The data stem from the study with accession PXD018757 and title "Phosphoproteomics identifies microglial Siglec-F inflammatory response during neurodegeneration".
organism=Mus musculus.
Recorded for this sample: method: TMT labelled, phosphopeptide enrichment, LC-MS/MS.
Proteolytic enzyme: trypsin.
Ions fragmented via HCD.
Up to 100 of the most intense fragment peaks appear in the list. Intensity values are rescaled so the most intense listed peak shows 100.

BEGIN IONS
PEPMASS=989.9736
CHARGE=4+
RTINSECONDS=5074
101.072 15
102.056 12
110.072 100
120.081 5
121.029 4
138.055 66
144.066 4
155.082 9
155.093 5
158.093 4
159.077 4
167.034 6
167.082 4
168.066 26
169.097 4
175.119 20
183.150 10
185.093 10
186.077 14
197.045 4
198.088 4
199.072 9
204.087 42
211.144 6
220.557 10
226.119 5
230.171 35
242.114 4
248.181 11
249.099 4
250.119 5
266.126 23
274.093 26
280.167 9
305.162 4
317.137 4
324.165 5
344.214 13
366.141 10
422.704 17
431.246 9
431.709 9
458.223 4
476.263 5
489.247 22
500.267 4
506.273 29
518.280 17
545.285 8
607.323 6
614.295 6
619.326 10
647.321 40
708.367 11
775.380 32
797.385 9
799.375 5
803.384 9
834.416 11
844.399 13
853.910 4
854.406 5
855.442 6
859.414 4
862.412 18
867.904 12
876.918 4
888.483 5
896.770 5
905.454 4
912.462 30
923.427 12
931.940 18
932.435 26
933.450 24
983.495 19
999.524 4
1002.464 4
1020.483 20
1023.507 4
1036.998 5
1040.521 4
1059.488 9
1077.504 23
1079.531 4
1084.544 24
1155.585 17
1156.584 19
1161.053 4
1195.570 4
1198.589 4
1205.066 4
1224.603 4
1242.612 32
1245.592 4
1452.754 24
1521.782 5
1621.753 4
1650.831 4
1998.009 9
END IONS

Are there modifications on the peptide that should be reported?
Modified: yes (a TMT 6/10/11-plex tag on the N-terminus and phosphorylation on S22).

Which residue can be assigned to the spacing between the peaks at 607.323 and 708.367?
Spacing 101.044 -> threonine (T), residue mass 101.048.

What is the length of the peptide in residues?
Number of residues: 36.

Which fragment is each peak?
175.12: y1, 506.27: y4, 607.32: y5, 708.37: y6, 855.44: y7, 912.46: y8, 983.50: y9, 1084.54: y10, 1155.59: y11, 1242.61: y12, 1452.75: y14, 344.21: b1, 431.25: b2, 518.28: b3, 647.32: b4, 775.38: b5, 862.41: b6, 933.45: b7, 1020.48: b8, 1077.50: b9, 1245.59: b11, 799.38: b15^2, 867.90: b16^2, 931.94: b17^2, 1037.00: b19^2, 158.09: y1-NH3, 305.16: y2-NH3, 489.25: y4-NH3, 1224.60: y12-H2O, 1521.78: y15-H3PO4, 500.27: b3-H2O, 844.40: b6-H2O, 1002.46: b8-H2O, 1059.49: b9-H2O, 923.43: b17-NH3^2, 1161.05: b21-NH3^2, 619.33: a4, 834.42: a6, 905.45: a7, 155.08: int GP, 159.08: int SA, 167.08: int PS-H2O, 169.10: int PA, 183.15: int PL-CO, 185.09: int PS, 211.14: int PL, 226.12: int QP, 242.11: int SGP, 266.13: int HQ, 476.26: int HQPL, 101.07: imm. Q, 102.06: imm. E, 110.07: imm. H, 120.08: imm. F, 230.17: intact tag, 932.44: b17^2 isotope, 1156.58: y11 isotope

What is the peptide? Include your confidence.
[TMT6plex]-NSSEQSASGPATGGHHQPLHQS[Phospho]PLSATAGFTTPSFR
Confidence in the match: 0.99
Could also be: none in contention

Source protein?
Prospero homeobox protein 1 (Prox1, P48437), residues 446 to 481.

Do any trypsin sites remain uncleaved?
It has none.